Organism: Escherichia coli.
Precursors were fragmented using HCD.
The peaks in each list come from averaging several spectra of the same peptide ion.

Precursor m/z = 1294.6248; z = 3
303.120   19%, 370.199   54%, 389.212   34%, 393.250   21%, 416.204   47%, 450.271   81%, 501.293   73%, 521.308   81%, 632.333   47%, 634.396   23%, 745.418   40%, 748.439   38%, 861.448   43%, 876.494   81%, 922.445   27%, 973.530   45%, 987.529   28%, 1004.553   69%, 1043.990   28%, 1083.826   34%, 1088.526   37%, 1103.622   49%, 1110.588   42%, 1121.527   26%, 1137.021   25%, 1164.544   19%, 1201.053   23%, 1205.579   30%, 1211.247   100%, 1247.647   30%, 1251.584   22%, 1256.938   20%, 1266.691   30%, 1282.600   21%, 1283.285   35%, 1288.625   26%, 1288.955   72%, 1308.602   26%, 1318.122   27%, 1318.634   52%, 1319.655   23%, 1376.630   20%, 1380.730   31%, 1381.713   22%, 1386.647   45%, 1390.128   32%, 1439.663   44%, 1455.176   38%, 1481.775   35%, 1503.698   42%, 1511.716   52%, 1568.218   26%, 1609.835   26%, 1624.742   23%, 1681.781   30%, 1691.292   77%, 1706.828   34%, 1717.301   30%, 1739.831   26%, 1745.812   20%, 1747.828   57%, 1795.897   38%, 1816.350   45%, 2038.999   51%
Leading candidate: LHHIMLDIHHAC[Carbamidomethyl]VEHGGEGEQTNYVQGANIAGFVK
ID confidence: confident
Modifications: carbamidomethylation on C12
Formula: C169H257N51O51S2
Cleavages seen: 26 of 34
Protein match: NADP-specific glutamate dehydrogenase (gdhA, P00370)
Species: Escherichia coli
Stretches of unproven order: C12-E14, G16-E18, G19-E20, G27-A28, F33-K35
Peak assignments: {"b3-H2O": 370.199, "internal-IAGF": 389.212, "y3": 393.250, "y4": 450.271, "b4": 501.293, "y5": 521.308, "b5": 632.333, "y6": 634.396, "b6": 745.418, "y7": 748.439, "y9": 876.494, "b15 2+": 922.445, "b8": 973.530, "y10-NH3": 987.529, "y10": 1004.553, "b18 2+": 1043.990, "y21 2+": 1088.526, "y11": 1103.622, "b9": 1110.588, "b20 2+": 1137.021, "b21 2+": 1201.053, "y33 3+": 1211.247, "b10": 1247.647, "b22 2+": 1251.584, "y34 3+": 1256.938, "y12": 1266.691, "y24 2+": 1282.600, "precursor-H2O 3+": 1288.625, "precursor-NH3 3+": 1288.955, "b23 2+": 1308.602, "y25 2+": 1318.122, "y25 2+ iso1": 1318.634, "y13": 1380.730, "y13 iso1": 1381.713, "y26 2+": 1386.647, "b24 2+": 1390.128, "b25 2+": 1439.663, "y27 2+": 1455.176, "y14": 1481.775, "b26 2+": 1503.698, "y28 2+": 1511.716, "y15": 1609.835, "b29 2+": 1624.742, "y31 2+": 1691.292, "b14": 1706.828, "y32 2+": 1747.828, "y17": 1795.897, "y33 2+": 1816.350, "y20": 2038.999}